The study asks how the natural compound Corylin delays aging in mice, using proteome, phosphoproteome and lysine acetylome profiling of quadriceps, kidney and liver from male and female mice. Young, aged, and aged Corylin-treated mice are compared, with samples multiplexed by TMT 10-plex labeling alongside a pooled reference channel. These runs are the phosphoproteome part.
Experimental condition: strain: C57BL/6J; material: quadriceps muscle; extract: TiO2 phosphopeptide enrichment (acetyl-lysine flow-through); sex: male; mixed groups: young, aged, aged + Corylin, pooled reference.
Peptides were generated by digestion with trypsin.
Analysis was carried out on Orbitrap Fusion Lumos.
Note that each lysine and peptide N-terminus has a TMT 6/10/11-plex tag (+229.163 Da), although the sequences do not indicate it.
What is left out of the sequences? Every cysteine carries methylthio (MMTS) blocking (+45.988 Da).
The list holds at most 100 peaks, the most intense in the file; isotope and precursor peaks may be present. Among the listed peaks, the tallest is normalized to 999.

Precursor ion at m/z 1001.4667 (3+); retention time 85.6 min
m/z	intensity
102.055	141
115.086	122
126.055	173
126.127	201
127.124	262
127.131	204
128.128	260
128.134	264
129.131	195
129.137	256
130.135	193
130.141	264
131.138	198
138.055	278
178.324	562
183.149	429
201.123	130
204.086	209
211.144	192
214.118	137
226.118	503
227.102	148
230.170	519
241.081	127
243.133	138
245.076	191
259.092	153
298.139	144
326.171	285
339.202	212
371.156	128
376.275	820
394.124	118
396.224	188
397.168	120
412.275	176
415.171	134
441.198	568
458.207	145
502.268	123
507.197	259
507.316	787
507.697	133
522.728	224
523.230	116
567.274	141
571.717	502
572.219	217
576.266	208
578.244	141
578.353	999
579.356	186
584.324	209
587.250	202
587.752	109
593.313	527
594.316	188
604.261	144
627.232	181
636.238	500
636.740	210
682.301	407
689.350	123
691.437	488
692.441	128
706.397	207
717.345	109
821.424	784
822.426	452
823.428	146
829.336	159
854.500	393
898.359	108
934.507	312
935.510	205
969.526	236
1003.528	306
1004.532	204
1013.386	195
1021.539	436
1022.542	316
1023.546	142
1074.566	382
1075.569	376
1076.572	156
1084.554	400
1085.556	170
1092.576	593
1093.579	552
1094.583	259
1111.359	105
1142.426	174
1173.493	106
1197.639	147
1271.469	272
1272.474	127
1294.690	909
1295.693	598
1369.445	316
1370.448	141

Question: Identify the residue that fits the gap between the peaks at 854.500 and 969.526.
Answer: The interval measures 115.026 and matches aspartate (D), residue mass 115.027.

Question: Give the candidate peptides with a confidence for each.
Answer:
  S(+79.97)LGDM(+15.99)S(+79.97)DEELLLPIDDYLAMK | 99%

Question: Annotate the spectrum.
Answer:
mz,ion
376.275,y1 +K
507.316,y2 +M
578.353,y3 +A
691.437,y4 +L
854.500,y5 +Y
969.526,y6 +D
1084.554,y7 +D
1197.639,y8 +I
1294.690,y9 +P
397.168,b1 +S(+79.97)
567.274,b3 +LG
682.301,b4 +D
829.336,b5 +M(+15.99)
1111.359,b7 +S(+79.97)D
1369.445,b9 +EE
412.275,b2-H3PO4
584.324,b4-H3PO4
898.359,b6-H3PO4
1013.386,b7-H3PO4
1142.426,b8-H3PO4
1271.469,b9-H3PO4
326.171,int PID
394.124,int DDY
441.198,int PIDD
604.261,int PIDDY
717.345,int PIDDYL
102.055,immonium E
230.170,tag ion
126.127,reporter ion
127.124,reporter ion
127.131,reporter ion
128.128,reporter ion
128.134,reporter ion
129.131,reporter ion
129.137,reporter ion
130.135,reporter ion
130.141,reporter ion
131.138,reporter ion
579.356,y3 isotope
692.441,y4 isotope
1085.556,y7 isotope
1272.474,b9-H3PO4 isotope
1295.693,y9 isotope
1370.448,b9 isotope

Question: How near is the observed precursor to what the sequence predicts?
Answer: Taking 1001.4659 as the calculated m/z, the error equals +0.8 ppm.